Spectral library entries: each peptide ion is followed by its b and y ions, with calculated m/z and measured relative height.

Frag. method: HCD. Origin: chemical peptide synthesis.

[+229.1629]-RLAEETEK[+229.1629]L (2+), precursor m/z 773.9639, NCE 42
386.271	100	b(1)
489.360	58	y(2)
499.355	14	b(2)
570.393	15	b(3)
618.402	19	y(3)
699.435	46	b(4)
708.417	29	b(8)++
719.450	29	y(4)
828.478	33	b(5)
848.493	23	y(5)
977.535	15	y(6)
1048.572	31	y(7)
1058.568	47	b(7)
1161.656	33	y(8)

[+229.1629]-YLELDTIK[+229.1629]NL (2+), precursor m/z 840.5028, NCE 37
393.234	100	b(1)
506.318	47	b(2)
603.403	59	y(3)
635.360	71	b(3)
716.487	14	y(4)
717.934	31	b(8)++
748.444	21	b(4)
774.956	24	b(9)++
817.534	51	y(5)
863.471	78	b(5)
932.561	23	y(6)
964.519	28	b(6)
1045.646	21	y(7)
1077.603	16	b(7)
1174.688	16	y(8)
1287.772	16	y(9)

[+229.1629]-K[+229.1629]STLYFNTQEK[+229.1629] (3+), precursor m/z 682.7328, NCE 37
294.218	4	b(1)++
337.734	8	b(2)++
367.716	1	y(4)++
376.276	50	y(1)
388.258	56	b(3)++
444.800	83	b(4)++
505.318	51	y(2)
526.331	100	b(5)++
587.428	9	b(1)
599.865	36	b(6)++
633.377	36	y(3)
656.887	46	b(7)++
674.460	4	b(2)
707.411	13	b(8)++
734.425	36	y(4)
771.440	6	b(9)++
775.508	13	b(3)
835.961	4	b(10)++
848.468	35	y(5)
888.592	20	b(4)
995.536	21	y(6)
1051.655	18	b(5)
1158.599	11	y(7)
1198.724	6	b(6)
1271.683	3	y(8)
1312.767	7	b(7)
1372.731	1	y(9)
1413.814	1	b(8)
1459.763	2	y(10)

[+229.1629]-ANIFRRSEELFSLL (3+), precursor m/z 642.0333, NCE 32
132.102	47	y(1)
245.186	47	y(2)
301.207	3	b(1)
416.256	11	b(5)++
494.306	14	b(6)++
602.343	39	b(8)++
666.865	36	b(9)++
723.407	17	b(10)++
796.941	42	b(11)++
840.457	100	b(12)++
896.999	36	b(13)++

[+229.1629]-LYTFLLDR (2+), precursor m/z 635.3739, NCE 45
175.119	100	y(1)
290.146	11	y(2)
343.254	39	b(1)
403.230	5	y(3)
506.318	21	b(2)
607.365	39	b(3)
663.382	9	y(5)
754.434	29	b(4)
764.430	7	y(6)
867.518	7	b(5)
927.493	7	y(7)
1095.629	6	b(7)

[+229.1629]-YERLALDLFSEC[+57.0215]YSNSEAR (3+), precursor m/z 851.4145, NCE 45
175.119	45	y(1)
246.156	44	y(2)
339.692	18	b(3)++
375.199	6	y(3)
393.234	15	b(1)
396.234	3	b(4)++
431.753	10	b(5)++
462.231	8	y(4)
488.295	5	b(6)++
522.276	18	b(2)
545.808	100	b(7)++
576.274	7	y(5)
602.350	13	b(8)++
663.306	17	y(6)
675.885	8	b(9)++
678.377	6	b(3)
719.401	8	b(10)++
783.922	6	b(11)++
791.461	3	b(4)
826.369	12	y(7)
862.498	7	b(5)
863.937	3	b(12)++
975.582	4	b(6)
986.400	14	y(8)
1090.609	30	b(7)
1115.442	5	y(9)
1202.474	11	y(10)
1203.693	3	b(8)
1349.543	5	y(11)
1462.627	5	y(12)
1566.837	1	b(11)
1577.654	1	y(13)

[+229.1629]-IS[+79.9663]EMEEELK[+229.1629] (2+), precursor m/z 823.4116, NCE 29
343.254	48	b(1)
376.276	100	y(1)
489.360	48	y(2)
510.253	26	b(2)
618.402	37	y(3)
747.445	51	y(4)
770.336	22	b(4)
876.488	27	y(5)
899.378	21	b(5)
1007.528	38	y(6)
1028.421	12	b(6)
1136.571	47	y(7)
1157.464	20	b(7)
1270.548	19	b(8)

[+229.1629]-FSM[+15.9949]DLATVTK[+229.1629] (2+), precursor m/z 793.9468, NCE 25
376.276	44	y(1)
377.239	44	b(1)
464.271	16	b(2)
477.323	54	y(2)
576.392	25	y(3)
611.306	10	b(3)
677.440	36	y(4)
726.333	80	b(4)
748.477	43	y(5)
839.417	18	b(5)
861.561	100	y(6)
910.454	21	b(6)
976.588	15	y(7)
1011.502	13	b(7)
1110.570	23	b(8)
1123.623	5	y(8)
1210.655	24	y(9)

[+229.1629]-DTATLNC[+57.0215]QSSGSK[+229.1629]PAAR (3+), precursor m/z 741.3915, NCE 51
175.119	67	y(1)
246.156	9	y(2)
317.193	4	y(3)
345.197	86	b(1)
386.256	7	y(5)++
414.246	45	y(4)
446.245	90	b(2)
517.282	100	b(3)
618.330	90	b(4)
731.414	22	b(5)
771.504	3	y(5)
845.457	16	b(6)
858.536	3	y(6)
1002.589	3	y(8)
1089.621	7	y(9)

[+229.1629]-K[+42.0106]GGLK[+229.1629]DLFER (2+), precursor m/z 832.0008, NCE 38
175.119	66	y(1)
304.162	6	y(2)
400.276	37	b(1)
451.230	7	y(3)
457.297	8	b(2)
492.834	3	b(5)++
514.319	9	b(3)
550.347	34	b(6)++
564.314	100	y(4)
603.856	3	y(8)++
606.889	7	b(7)++
627.403	10	b(4)
632.367	4	y(9)++
679.341	8	y(5)
744.945	10	b(9)++
984.661	5	b(5)
1036.599	2	y(6)
1099.688	25	b(6)
1206.704	4	y(8)
1212.772	2	b(7)
1263.726	14	y(9)
1359.840	2	b(8)

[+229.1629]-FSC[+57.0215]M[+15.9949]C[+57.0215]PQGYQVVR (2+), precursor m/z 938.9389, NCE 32
175.119	86	y(1)
274.187	14	y(2)
373.256	11	y(3)
377.239	76	b(1)
464.271	32	b(2)
501.314	13	y(4)
624.301	35	b(3)
664.378	9	y(5)
721.399	27	y(6)
771.337	14	b(4)
849.458	6	y(7)
946.510	100	y(8)
1106.541	38	y(9)
1156.479	10	b(7)
1213.500	12	b(8)
1253.577	6	y(10)
1376.563	8	b(9)
1500.639	17	y(12)
1504.622	6	b(10)
1702.759	6	b(12)